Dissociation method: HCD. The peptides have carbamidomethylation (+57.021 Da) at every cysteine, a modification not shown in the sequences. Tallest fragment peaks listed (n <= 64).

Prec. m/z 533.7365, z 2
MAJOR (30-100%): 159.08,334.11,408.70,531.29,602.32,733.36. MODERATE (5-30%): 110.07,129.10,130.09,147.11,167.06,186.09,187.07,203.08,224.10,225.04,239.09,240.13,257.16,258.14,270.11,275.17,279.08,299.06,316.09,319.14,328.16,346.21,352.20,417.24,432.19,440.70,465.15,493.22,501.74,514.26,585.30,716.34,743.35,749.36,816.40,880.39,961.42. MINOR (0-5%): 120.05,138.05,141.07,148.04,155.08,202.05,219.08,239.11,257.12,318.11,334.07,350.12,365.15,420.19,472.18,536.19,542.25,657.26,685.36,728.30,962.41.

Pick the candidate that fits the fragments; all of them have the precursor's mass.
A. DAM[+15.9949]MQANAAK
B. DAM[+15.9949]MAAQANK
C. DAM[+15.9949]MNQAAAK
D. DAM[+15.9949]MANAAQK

DAM[+15.9949]MANAAQK, option D.

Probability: 0.98
Identified fragments:
  129.10 y1-H2O
  130.09 y1-NH3
  147.11 y1
  159.08 a2
  186.09 internal AN
  187.07 b2
  203.08 internal MA
  219.08 internal AM[+15.9949]
  257.12 internal ANA
  257.16 y2-H2O
  258.14 y2-NH3
  270.11 b3-CH4SO
  275.17 y2
  279.08 internal M[+15.9949]M
  316.09 b3-H2O
  328.16 internal ANAA
  334.11 b3
  346.21 y3
  350.12 internal AM[+15.9949]M
  408.70 y8-CH4SO(2+)
  417.24 y4
  432.19 y8-NH3(2+)
  440.70 y8(2+)
  465.15 b4
  472.18 b5-CH4SO
  501.74 p-CH4SO(2+)
  514.26 y5-NH3
  531.29 y5
  536.19 b5
  585.30 y6-NH3
  602.32 y6
  657.26 b7-CH4SO
  716.34 y7-NH3
  728.30 b8-CH4SO
  733.36 y7
  816.40 y8-CH4SO
  880.39 y8